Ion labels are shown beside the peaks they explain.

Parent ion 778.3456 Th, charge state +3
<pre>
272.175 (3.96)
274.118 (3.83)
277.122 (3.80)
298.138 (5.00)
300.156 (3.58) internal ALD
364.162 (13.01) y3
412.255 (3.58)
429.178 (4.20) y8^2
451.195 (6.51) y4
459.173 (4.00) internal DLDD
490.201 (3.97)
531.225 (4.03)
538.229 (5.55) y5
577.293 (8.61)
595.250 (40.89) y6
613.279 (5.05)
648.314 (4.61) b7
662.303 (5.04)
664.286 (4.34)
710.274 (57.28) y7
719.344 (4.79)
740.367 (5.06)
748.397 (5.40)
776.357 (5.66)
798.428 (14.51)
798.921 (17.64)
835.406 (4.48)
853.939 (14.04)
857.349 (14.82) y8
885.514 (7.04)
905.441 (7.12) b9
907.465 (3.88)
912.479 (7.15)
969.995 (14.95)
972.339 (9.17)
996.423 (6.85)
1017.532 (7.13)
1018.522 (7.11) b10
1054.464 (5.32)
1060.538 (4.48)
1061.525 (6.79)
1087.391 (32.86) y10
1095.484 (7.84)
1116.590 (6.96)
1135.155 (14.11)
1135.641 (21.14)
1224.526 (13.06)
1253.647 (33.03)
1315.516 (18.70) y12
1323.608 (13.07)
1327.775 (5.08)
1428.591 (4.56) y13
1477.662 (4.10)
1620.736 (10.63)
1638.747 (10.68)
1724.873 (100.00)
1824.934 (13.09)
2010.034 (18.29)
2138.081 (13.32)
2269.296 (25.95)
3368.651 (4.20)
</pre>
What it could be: {"GLAGAMFWALDLDDFDGSSC[Carbamidomethyl]GK": 0.90}
Modified residues: carbamidomethylation on C20
Chemical formula: C102H149N25O34S2
Share of listed intensity explained: 31%
Bond coverage: 10 of 21
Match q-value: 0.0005
Taxon: Nematostella vectensis
Measured neutral mass: 2332.015 Da

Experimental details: Organism(s): Nematostella vectensis. Digestion enzyme: trypsin. MS used: Q Exactive. Fragment m/z values are singly charged equivalents where a charge could be assigned, and as recorded otherwise.